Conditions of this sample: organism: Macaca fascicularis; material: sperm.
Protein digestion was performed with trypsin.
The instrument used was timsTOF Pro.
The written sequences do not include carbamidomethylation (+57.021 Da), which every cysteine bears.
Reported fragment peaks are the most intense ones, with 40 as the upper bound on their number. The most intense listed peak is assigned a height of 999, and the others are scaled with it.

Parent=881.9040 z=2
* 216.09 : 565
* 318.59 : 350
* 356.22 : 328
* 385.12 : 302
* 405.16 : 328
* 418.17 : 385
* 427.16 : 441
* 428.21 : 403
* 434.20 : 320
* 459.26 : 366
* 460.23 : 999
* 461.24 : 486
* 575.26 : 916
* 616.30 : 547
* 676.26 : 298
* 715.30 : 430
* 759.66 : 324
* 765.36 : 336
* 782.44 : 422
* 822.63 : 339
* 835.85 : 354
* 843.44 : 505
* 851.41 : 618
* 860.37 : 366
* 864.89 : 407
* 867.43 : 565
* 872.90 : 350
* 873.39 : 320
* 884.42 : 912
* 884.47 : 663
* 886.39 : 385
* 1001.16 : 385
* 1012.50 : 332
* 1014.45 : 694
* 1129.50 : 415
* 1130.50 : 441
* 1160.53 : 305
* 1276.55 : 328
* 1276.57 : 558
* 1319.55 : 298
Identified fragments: {"y4": 460.23, "y5": 575.26, "y7": 851.41, "y8": 1014.45, "y9": 1129.50, "y10": 1276.57, "b2": 216.09, "y13-H2O 2+": 765.36, "b6-H2O": 616.30, "p-H2O 2+": 872.90, "p-NH3 2+": 873.39, "y9 isotope": 1130.50}
Putative peptide: SQGTIFDYYIDPDTK
Conf.: very likely, 90%
Other contenders: none close
PTMs: none
Mass error: -9.2 ppm
Observed mass: 1761.793 Da
Peptide ends: one end was not made by the enzyme